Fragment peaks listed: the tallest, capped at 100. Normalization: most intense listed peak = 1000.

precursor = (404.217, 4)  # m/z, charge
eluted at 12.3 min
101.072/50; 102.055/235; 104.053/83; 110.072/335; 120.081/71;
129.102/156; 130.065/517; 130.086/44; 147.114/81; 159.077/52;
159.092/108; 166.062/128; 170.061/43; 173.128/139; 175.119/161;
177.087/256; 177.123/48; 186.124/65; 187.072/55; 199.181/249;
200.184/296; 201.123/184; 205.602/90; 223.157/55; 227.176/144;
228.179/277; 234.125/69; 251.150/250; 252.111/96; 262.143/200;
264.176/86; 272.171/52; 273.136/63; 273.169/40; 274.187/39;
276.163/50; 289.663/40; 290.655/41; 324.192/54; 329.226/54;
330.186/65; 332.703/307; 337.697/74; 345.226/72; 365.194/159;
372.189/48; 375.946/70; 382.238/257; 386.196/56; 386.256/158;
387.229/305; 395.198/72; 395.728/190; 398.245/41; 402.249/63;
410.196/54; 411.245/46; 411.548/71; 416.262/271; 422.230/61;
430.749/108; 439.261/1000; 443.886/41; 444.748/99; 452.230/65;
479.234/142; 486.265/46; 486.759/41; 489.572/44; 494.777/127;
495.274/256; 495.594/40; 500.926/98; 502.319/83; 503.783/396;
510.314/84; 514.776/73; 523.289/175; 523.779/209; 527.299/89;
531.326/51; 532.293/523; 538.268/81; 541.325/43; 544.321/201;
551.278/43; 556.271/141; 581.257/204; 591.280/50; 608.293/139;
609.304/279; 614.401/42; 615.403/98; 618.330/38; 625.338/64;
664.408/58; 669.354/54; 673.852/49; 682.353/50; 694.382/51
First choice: IHNWGENVHVRPR
Estimated confidence: confident
Mods: none
Calculated mass: 1612.8335 Da
Explained intensity: 44%
Backbone bonds with an ion: 11 of 12
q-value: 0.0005
Protein: SUF system FeS cluster assembly SufBD core domain-containing protein (MMP1169, Q6LY24)
Organism: Methanococcus maripaludis
Observed mass: 1612.839 Da
Specificity: one end was not made by the enzyme
Explained peaks: 175.119 y(1); 272.171 y(2); 264.176 y(4)^2; 664.408 y(5); 332.703 y(5)^2; 382.238 y(6)^2; 439.261 y(7)^2; 503.783 y(8)^2; 532.293 y(9)^2; 625.338 y(10)^2; 682.353 y(11)^2; 500.926 y(12)^3; 375.946 y(12)^4; 251.150 b(2); 365.194 b(3); 551.278 b(4); 608.293 b(5); 411.245 y(3)-NH3; 510.314 y(4)-NH3; 324.192 y(5)-NH3^2; 430.749 y(7)-NH3^2; 494.777 y(8)-H2O^2; 495.274 y(8)-NH3^2; 523.289 y(9)-H2O^2; 523.779 y(9)-NH3^2; 223.157 a(2); 159.077 int GE-CO; 187.072 int GE; 252.111 int HN; 102.055 imm. E; 110.072 imm. H; 159.092 imm. W

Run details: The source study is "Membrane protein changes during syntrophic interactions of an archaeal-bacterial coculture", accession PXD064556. Species listed for the study: Nitratidesulfovibrio vulgaris str. Hildenborough and Methanococcus maripaludis S2. Recorded for this sample: treatment: monoculture; material: whole cells; medium: CCMA medium, anaerobic, 37 °C; time: stationary phase. The digestion used trypsin. Fragmentation by HCD; spectra measured on Orbitrap Exploris 480.